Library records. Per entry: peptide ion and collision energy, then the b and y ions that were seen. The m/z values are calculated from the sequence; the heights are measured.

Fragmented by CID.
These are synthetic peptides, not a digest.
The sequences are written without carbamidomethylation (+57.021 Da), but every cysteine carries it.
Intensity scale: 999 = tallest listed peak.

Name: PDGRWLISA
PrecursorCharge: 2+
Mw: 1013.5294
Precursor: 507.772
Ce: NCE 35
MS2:
• productMz=177.087 relInt=280 label=y2
• productMz=213.087 relInt=70 label=b2
• productMz=213.608 relInt=20 label=b4(2+)
• productMz=290.171 relInt=90 label=y3
• productMz=306.648 relInt=20 label=b5(2+)
• productMz=363.190 relInt=310 label=b6(2+)
• productMz=419.732 relInt=999 label=b7(2+)
• productMz=426.210 relInt=60 label=b4
• productMz=463.248 relInt=809 label=b8(2+)
• productMz=589.334 relInt=10 label=y5
• productMz=612.289 relInt=60 label=b5
• productMz=725.373 relInt=470 label=b6
• productMz=802.457 relInt=130 label=y7
• productMz=838.457 relInt=849 label=b7
• productMz=917.484 relInt=60 label=y8
• productMz=925.489 relInt=20 label=b8
//

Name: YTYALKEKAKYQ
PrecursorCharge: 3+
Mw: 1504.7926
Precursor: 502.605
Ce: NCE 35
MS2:
• productMz=265.118 relInt=122 label=b2
• productMz=310.140 relInt=22 label=y2
• productMz=428.182 relInt=22 label=b3
• productMz=435.224 relInt=11 label=b7(2+)
• productMz=438.235 relInt=33 label=y3
• productMz=447.756 relInt=55 label=y7(2+)
• productMz=509.272 relInt=22 label=y4
• productMz=539.816 relInt=166 label=y9(2+)
• productMz=598.837 relInt=22 label=b10(2+)
• productMz=612.303 relInt=78 label=b5
• productMz=621.348 relInt=999 label=y10(2+)
• productMz=637.367 relInt=22 label=y5
• productMz=671.872 relInt=278 label=y11(2+)
• productMz=680.369 relInt=89 label=b11(2+)
• productMz=766.409 relInt=33 label=y6
//

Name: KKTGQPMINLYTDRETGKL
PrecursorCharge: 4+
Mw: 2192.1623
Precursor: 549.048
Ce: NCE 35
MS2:
• productMz=257.197 relInt=20 label=b2
• productMz=272.166 relInt=10 label=b5(2+)
• productMz=317.218 relInt=10 label=y3
• productMz=320.692 relInt=10 label=b6(2+)
• productMz=352.208 relInt=40 label=y6(2+)
• productMz=386.213 relInt=140 label=b7(2+)
• productMz=399.215 relInt=10 label=y10(3+)
• productMz=409.722 relInt=10 label=y7(2+)
• productMz=415.266 relInt=30 label=b4
• productMz=418.266 relInt=30 label=y4
• productMz=425.569 relInt=20 label=b11(3+)
• productMz=437.230 relInt=10 label=y11(3+)
• productMz=442.755 relInt=90 label=b8(2+)
• productMz=460.246 relInt=80 label=y8(2+)
• productMz=474.924 relInt=60 label=y12(3+)
• productMz=499.776 relInt=70 label=b9(2+)
• productMz=541.777 relInt=260 label=y9(2+)
• productMz=543.325 relInt=70 label=b5
• productMz=556.318 relInt=50 label=b10(2+)
• productMz=592.642 relInt=30 label=b15(3+)
• productMz=598.320 relInt=240 label=y10(2+)
• productMz=626.324 relInt=20 label=b16(3+)
• productMz=637.850 relInt=50 label=b11(2+)
• productMz=640.378 relInt=40 label=b6
• productMz=645.332 relInt=40 label=b17(3+)
• productMz=646.331 relInt=40 label=y17(3+)
• productMz=655.341 relInt=529 label=y11(2+)
• productMz=688.030 relInt=100 label=b18(3+)
• productMz=688.374 relInt=190 label=b12(2+)
• productMz=689.030 relInt=350 label=y18(3+)
• productMz=703.410 relInt=90 label=y6
• productMz=711.883 relInt=999 label=y12(2+)
• productMz=745.887 relInt=20 label=b13(2+)
• productMz=771.418 relInt=50 label=b7
• productMz=777.403 relInt=140 label=y13(2+)
• productMz=818.437 relInt=20 label=y7
• productMz=825.930 relInt=430 label=y14(2+)
• productMz=884.502 relInt=20 label=b8
• productMz=919.484 relInt=20 label=y8
• productMz=967.494 relInt=20 label=b17(2+)
• productMz=1082.548 relInt=20 label=y9
//

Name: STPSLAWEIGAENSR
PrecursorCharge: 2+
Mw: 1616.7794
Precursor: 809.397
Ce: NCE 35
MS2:
• productMz=376.194 relInt=40 label=y3
• productMz=486.256 relInt=20 label=b5
• productMz=505.237 relInt=70 label=y4
• productMz=557.293 relInt=30 label=b6
• productMz=576.274 relInt=130 label=y5
• productMz=633.295 relInt=340 label=y6
• productMz=715.357 relInt=999 label=y13(2+)
• productMz=743.372 relInt=40 label=b7
• productMz=746.379 relInt=170 label=y7
• productMz=765.881 relInt=40 label=y14(2+)
• productMz=872.415 relInt=50 label=b8
• productMz=875.422 relInt=150 label=y8
• productMz=985.499 relInt=100 label=b9
• productMz=1042.520 relInt=50 label=b10
• productMz=1061.501 relInt=210 label=y9
• productMz=1113.557 relInt=30 label=b11
• productMz=1132.538 relInt=140 label=y10
• productMz=1242.600 relInt=20 label=b12
• productMz=1245.622 relInt=20 label=y11
• productMz=1429.707 relInt=10 label=y13
//

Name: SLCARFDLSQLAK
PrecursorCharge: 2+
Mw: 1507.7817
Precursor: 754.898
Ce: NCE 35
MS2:
• productMz=218.150 relInt=89 label=y2
• productMz=330.208 relInt=44 label=y6(2+)
• productMz=331.234 relInt=111 label=y3
• productMz=361.154 relInt=89 label=b3
• productMz=368.184 relInt=22 label=b6(2+)
• productMz=387.721 relInt=44 label=y7(2+)
• productMz=425.697 relInt=44 label=b7(2+)
• productMz=432.191 relInt=67 label=b4
• productMz=459.293 relInt=178 label=y4
• productMz=461.256 relInt=67 label=y8(2+)
• productMz=482.239 relInt=89 label=b8(2+)
• productMz=525.755 relInt=155 label=b9(2+)
• productMz=546.325 relInt=311 label=y5
• productMz=574.825 relInt=67 label=y10(2+)
• productMz=588.292 relInt=200 label=b5
• productMz=589.785 relInt=311 label=b10(2+)
• productMz=646.327 relInt=222 label=b11(2+)
• productMz=654.840 relInt=355 label=y11(2+)
• productMz=659.409 relInt=888 label=y6
• productMz=681.845 relInt=178 label=b12(2+)
• productMz=711.382 relInt=710 label=y12(2+)
• productMz=735.361 relInt=222 label=b6
• productMz=774.436 relInt=89 label=y7
• productMz=850.388 relInt=999 label=b7
• productMz=921.504 relInt=133 label=y8
• productMz=963.472 relInt=400 label=b8
• productMz=1050.504 relInt=178 label=b9
• productMz=1077.605 relInt=67 label=y9
• productMz=1148.642 relInt=44 label=y10
• productMz=1178.562 relInt=555 label=b10
• productMz=1291.646 relInt=488 label=b11
• productMz=1308.673 relInt=44 label=y11
• productMz=1362.683 relInt=688 label=b12
//

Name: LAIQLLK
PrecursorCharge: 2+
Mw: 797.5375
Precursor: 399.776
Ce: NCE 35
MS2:
• productMz=147.113 relInt=60 label=y1
• productMz=185.128 relInt=320 label=b2
• productMz=260.197 relInt=60 label=y2
• productMz=298.213 relInt=30 label=b3
• productMz=307.715 relInt=70 label=y5(2+)
• productMz=373.281 relInt=40 label=y3
• productMz=426.271 relInt=20 label=b4
• productMz=501.340 relInt=150 label=y4
• productMz=539.355 relInt=60 label=b5
• productMz=614.424 relInt=999 label=y5
• productMz=652.439 relInt=90 label=b6
• productMz=685.461 relInt=200 label=y6
//